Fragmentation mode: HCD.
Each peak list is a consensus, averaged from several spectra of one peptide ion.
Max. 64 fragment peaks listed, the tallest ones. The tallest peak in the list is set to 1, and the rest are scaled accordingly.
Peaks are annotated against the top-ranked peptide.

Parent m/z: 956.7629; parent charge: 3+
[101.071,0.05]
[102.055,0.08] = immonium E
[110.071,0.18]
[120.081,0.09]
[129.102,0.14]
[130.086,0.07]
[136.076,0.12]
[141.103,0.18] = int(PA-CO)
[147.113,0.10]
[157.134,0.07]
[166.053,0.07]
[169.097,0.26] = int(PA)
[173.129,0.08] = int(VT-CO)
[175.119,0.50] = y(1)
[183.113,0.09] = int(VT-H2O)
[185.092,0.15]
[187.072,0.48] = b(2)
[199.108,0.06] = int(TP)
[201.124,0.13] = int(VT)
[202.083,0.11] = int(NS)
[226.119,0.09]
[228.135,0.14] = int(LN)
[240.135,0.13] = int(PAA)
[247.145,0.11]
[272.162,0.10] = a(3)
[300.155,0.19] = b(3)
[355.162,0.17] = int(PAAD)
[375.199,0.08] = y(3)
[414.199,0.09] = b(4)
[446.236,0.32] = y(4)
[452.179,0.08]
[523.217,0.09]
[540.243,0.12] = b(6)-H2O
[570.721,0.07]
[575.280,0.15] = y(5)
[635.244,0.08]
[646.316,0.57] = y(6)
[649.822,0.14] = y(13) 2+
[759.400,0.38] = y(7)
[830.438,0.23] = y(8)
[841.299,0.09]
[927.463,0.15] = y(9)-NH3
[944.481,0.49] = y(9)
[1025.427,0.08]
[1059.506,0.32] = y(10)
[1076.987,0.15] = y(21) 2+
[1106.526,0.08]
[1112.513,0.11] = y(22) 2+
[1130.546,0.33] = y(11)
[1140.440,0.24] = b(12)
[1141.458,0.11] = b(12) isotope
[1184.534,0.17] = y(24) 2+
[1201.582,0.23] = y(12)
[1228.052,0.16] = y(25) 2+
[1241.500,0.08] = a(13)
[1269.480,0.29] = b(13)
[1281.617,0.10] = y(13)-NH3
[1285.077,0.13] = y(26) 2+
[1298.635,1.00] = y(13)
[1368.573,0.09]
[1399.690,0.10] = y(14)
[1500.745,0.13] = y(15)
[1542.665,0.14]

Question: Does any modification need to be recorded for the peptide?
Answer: Yes: a sodium ion in place of a proton on E11.

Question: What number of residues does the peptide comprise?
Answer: The peptide is 29 residues long.

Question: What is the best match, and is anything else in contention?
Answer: DALNSGSAGTEDEVTTPAADNAIAEAAER with a sodium ion in place of a proton (+21.982 Da); the site is not settled (prob. 99%)